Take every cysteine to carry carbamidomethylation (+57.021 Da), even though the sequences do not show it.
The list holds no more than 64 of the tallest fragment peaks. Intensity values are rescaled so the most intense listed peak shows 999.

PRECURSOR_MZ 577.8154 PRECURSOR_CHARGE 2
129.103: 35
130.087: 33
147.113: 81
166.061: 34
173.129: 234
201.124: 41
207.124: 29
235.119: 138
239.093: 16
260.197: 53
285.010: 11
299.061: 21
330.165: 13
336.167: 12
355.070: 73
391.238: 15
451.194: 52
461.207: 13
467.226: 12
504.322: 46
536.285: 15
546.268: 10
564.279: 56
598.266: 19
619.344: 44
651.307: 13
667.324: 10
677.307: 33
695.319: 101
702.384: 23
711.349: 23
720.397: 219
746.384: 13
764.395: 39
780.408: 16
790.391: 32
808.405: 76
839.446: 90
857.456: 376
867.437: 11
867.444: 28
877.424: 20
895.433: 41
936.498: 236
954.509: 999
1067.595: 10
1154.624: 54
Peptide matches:
1) SLPHTDLMLK [0.99]
Modified residues: none | Bond coverage: 9 of 9 | Source protein: Uncharacterized protein LOC113494674 (LOC113494674, A0A7E5VKN5) | Measured neutral mass: 1153.616 Da
Ion assignments: 954.51 y8; 857.46 y7; 936.50 y8-H2O; 173.13 a2; 720.40 y6; 235.12 internal-PH; 695.32 internal-PHTDLM; 839.45 y7-H2O; 147.11 y1; 564.28 internal-PHTDL; 1154.62 prec; 260.20 y2; 451.19 internal-PHTD; 504.32 y4; 619.34 y5; 895.43 b8; 201.12 b2; 764.40 b7; 129.10 y1-H2O; 130.09 y1-NH3; 207.12 internal-PH-CO; 702.38 y6-H2O; 877.42 b8-H2O; 391.24 y3; 536.29 b5; 651.31 b6; 746.38 b7-H2O; 330.17 internal-TDL; 461.21 internal-TDLM; 336.17 internal-PHT; 467.23 internal-HTDL; 867.44 a8; 1067.60 y9

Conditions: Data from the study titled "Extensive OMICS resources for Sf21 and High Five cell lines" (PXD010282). The study's record names Spodoptera frugiperda and Trichoplusia ni. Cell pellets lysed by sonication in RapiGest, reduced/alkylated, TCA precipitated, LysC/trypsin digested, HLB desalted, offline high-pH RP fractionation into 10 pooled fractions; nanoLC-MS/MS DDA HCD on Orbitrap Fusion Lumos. Sample conditions: strain: High Five; material: cells; extract: tryptic peptides, high pH reversed-phase prefractionated; method: MaxQuant Andromeda peak list, HCD FTMS. Proteins were proteolysed with trypsin. The software merged each recognised isotope cluster into one peak at charge 1.